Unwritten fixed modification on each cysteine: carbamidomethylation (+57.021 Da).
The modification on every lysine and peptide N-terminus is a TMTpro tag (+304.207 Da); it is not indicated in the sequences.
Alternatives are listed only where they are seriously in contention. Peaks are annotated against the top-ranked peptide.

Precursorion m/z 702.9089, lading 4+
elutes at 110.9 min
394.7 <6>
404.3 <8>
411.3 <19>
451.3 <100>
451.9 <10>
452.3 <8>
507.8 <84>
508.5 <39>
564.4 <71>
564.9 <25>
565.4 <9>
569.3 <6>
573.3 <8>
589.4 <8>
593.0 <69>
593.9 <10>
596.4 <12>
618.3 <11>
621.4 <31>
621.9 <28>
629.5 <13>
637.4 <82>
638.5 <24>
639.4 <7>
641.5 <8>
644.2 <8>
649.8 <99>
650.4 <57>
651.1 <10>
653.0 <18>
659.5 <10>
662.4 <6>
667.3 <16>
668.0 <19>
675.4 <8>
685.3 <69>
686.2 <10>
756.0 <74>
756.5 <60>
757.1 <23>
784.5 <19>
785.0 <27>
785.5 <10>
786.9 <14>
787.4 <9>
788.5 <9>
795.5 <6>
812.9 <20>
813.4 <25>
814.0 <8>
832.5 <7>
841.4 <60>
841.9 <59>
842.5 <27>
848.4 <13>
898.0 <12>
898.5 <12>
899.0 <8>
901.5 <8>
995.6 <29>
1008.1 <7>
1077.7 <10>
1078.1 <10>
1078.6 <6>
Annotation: 451.3 y1, 649.8 b11²⁺ or y9²⁺, 637.4 y2, 756.0 y11²⁺ or b13²⁺, 841.4 y14²⁺, 621.4 y8²⁺ or b10²⁺, 995.6 y6-H2O, 813.4 y13²⁺, 638.5 y2 13C, 784.5 y12²⁺ or b14²⁺, 898.0 y15²⁺, 788.5 b5, 901.5 b6, 404.3 b1, 1008.1 b18²⁺, 832.5 y14-H2O²⁺, 394.7 b5²⁺, 795.5 y4
Shortlist:
- VPESAIILGGGVIGVEFASAWK	99%
Modifications: only the fixed ones
Monoisotopic mass: 2807.6082 Da
Precursor error: -0.6 ppm
Share of listed intensity explained: 38%
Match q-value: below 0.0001
Protein: Dihydrolipoyl dehydrogenase (KY5_2165, A0A291Q6R6)
Neutral mass: 2807.606 Da

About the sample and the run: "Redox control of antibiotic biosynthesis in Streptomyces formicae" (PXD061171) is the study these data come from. Taxon: Streptomyces formicae. Peptides were generated by digestion with trypsin. How were the spectra acquired? On Orbitrap Eclipse, using CID. Expect fragment mass errors of up to 0.5 m/z.